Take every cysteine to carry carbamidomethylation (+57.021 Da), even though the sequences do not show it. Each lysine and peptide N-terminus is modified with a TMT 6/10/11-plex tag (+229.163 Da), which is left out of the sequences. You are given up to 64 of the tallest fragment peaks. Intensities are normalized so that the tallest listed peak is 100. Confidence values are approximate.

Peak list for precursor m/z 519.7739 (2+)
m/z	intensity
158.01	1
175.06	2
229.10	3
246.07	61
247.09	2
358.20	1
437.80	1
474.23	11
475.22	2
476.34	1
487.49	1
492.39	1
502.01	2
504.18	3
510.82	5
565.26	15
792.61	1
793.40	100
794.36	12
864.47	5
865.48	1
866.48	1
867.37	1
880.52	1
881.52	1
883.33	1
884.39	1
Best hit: YGDLDAR, highly likely, 90%
Modifications: only the fixed ones
Precursor mass error: -1.2 ppm
Intensity explained: 91%
Source protein: Phosphatidate cytidylyltransferase 1 (Cds1, P98191)
Protein positions: 47-53
Measured neutral mass: 1037.533 Da
Annotation: y(1) 175.06, y(2) 246.07, y(4) 474.23, b(3) 565.26, b(5) 793.40, b(6) 864.47, y(2)-NH3 229.10, p-H2O(2+) 510.82, y(4) isotope 475.22, b(5) isotope 794.36, b(6) isotope 865.48

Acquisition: The sample originates from Mus musculus. Proteolysis was carried out with trypsin. Recorded with CID fragmentation (instrument: Orbitrap Fusion Lumos). Expect fragment mass errors of up to 0.5 m/z.